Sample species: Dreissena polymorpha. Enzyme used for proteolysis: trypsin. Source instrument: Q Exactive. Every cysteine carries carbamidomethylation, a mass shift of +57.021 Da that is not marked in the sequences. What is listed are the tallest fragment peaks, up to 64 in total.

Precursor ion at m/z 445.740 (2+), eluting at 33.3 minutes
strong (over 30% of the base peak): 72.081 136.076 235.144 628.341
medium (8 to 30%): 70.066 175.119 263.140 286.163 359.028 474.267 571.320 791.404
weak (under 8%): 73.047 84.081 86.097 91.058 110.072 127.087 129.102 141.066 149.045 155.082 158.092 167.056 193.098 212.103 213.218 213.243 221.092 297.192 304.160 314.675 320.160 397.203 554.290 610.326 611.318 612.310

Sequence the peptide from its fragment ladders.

Since the precursor at m/z 445.740 has charge 2+, its neutral mass is 889.465 Da.

From the C-terminus, the y series, with water plus one proton (19.018) as its origin:
y1 175.119: +156.101 = R
y2 304.160: +129.041 = E
y4 474.267: +170.107 = a mass that would fit A + V, or G + L/I
y5 571.320: +97.053 = P
y6 628.341: +57.021 = G
y7 791.404: +163.063 = Y
Interval from the last y ion to the full peptide (MH+): 99.07 = V

From a start of one proton (1.007), the b ions read from the N-terminal end:
b2 263.140: +262.133 = a mass that would fit V + Y
b3 320.160: +57.020 = G

These singly charged ions give only part of the sequence: VYGP[170.107 Da]ER.

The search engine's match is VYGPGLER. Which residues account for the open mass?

GL accounts for the 170.107 gap (calc. 170.106).
Whole peptide: calculated 889.466 Da, measured 889.465.

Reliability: very high, 99%
Fragment ions:
  175.119 y1
  304.160 y2
  474.267 y4
  571.320 y5
  286.163 y5^2
  628.341 y6
  314.675 y6^2
  791.404 y7
  263.140 b2
  320.160 b3
  158.092 y1-NH3
  554.290 y5-NH3
  610.326 y6-H2O
  611.318 y6-NH3
  235.144 a2
  127.087 internal GP-CO
  155.082 internal GP
  193.098 internal YG-CO
  212.103 internal GPG
  221.092 internal YG
  70.066 imm P
  72.081 imm V
  86.097 imm L/I
  136.076 imm Y